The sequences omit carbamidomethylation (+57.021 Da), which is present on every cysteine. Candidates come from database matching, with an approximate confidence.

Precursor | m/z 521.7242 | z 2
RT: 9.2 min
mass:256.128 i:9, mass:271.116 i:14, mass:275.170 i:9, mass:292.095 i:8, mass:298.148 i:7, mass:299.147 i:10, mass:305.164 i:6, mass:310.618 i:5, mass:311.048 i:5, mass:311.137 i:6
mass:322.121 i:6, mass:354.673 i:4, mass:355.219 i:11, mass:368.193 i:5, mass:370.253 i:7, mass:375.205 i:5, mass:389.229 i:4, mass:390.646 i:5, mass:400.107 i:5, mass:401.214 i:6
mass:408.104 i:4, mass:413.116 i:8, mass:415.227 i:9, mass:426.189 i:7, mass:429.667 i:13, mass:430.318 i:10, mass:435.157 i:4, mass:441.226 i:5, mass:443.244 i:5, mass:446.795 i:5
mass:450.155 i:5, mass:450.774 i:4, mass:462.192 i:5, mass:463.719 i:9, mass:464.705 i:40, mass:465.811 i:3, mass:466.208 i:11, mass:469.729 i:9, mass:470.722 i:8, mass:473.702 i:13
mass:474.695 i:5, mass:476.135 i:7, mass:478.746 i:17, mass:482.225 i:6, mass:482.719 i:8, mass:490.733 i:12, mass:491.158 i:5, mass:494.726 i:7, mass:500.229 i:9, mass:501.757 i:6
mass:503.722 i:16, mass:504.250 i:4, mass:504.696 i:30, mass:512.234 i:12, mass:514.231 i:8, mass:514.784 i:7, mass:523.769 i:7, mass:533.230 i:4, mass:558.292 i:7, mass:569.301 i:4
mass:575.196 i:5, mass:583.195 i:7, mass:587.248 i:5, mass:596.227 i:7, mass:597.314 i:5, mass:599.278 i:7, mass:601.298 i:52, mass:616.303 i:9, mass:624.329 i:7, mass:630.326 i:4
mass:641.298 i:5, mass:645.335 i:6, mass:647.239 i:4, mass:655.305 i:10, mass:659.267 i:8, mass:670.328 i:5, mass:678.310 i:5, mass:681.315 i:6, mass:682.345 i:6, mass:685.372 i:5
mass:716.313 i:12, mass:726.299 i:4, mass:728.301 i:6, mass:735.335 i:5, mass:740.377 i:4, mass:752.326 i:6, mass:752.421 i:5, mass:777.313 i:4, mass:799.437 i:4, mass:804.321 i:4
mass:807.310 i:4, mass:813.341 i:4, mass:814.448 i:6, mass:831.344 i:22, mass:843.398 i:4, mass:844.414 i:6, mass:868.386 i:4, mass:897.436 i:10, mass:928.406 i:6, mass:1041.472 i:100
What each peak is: 375.205 is y3; 504.250 is y4; 601.298 is y5; 716.313 is y6; 831.344 is y7; 928.406 is y8; 464.705 is y8++; 813.341 is y7-H2O
Proposed peptides:
1. NPDDPEAER, 0.99
Chemical formula: C41H63N13O19
Precursor error: -2.4 ppm
Matched intensity: 16%
Bonds covered: 6 of 8
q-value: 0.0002
Protein match: Chaperone protein DnaJ (dnaJ, Q57AD6)
Species: Brucella abortus
Order taken from the database: A7-R9

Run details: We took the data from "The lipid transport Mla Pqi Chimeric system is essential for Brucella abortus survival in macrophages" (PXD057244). The specimen is from Brucella abortus. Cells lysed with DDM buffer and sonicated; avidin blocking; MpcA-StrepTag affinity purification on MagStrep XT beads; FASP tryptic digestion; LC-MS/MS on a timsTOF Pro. The protein sample was treated with trypsin for digestion. The instrument was timsTOF Pro.